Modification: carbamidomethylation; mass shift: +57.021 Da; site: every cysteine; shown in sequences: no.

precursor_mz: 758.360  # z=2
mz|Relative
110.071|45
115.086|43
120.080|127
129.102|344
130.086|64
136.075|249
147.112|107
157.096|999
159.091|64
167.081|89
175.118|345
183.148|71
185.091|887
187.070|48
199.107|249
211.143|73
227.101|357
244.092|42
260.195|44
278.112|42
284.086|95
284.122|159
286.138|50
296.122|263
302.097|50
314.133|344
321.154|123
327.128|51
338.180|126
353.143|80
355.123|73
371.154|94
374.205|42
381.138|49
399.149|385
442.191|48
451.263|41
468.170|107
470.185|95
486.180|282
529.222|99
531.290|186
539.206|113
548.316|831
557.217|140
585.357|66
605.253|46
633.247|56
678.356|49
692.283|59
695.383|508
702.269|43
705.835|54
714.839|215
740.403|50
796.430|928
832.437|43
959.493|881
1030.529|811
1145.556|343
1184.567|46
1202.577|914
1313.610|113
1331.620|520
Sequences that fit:
1. SPEGDAYTFPIYR | almost certain, 99%
PTMs: none; Calculated monoisotopic mass: 1514.7042 Da; Intensity explained: 91%; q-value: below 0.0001; Observed mass: 1514.705 Da; Order not fixed by the main ion series: none
Ion assignments: immonium F = 120.080, immonium Y = 136.075, a2 = 157.096, b2-H2O = 167.081, y1 = 175.118, internal-PI-CO = 183.148, b2 = 185.091, internal-EG = 187.070, internal-PE-CO = 199.107, internal-PI = 211.143, internal-PE = 227.101, internal-GDA = 244.092, internal-EGD-H2O = 284.086, internal-PEG = 284.122, a3 = 286.138, b3-H2O = 296.122, internal-EGD = 302.097, b3 = 314.133, y2-NH3 = 321.154, y2 = 338.180, b4-H2O = 353.143, b4 = 371.154, internal-PIY = 374.205, internal-PEGD = 399.149, y3 = 451.263, b5-H2O = 468.170, internal-PEGDA = 470.185, b5 = 486.180, a6 = 529.222, y4-NH3 = 531.290, b6-H2O = 539.206, y4 = 548.316, b6 = 557.217, internal-PEGDAY = 633.247, y5-NH3 = 678.356, y5 = 695.383, b7-H2O = 702.269, y12-H2O 2+ = 705.835, y12 2+ = 714.839, y6 = 796.430, y7 = 959.493, y8 = 1030.529, y9 = 1145.556, y10-H2O = 1184.567, y10 = 1202.577, y11-H2O = 1313.610, y11 = 1331.620

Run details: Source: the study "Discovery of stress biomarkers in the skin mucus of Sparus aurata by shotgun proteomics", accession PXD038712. Organism of origin: Sparus aurata. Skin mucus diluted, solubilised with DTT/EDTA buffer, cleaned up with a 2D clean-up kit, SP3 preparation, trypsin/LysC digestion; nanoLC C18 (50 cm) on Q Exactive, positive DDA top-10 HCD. Experimental condition: material: skin mucus; treatment: hypoxia. Peptides were generated by digestion with trypsin. The spectra were recorded on Q Exactive.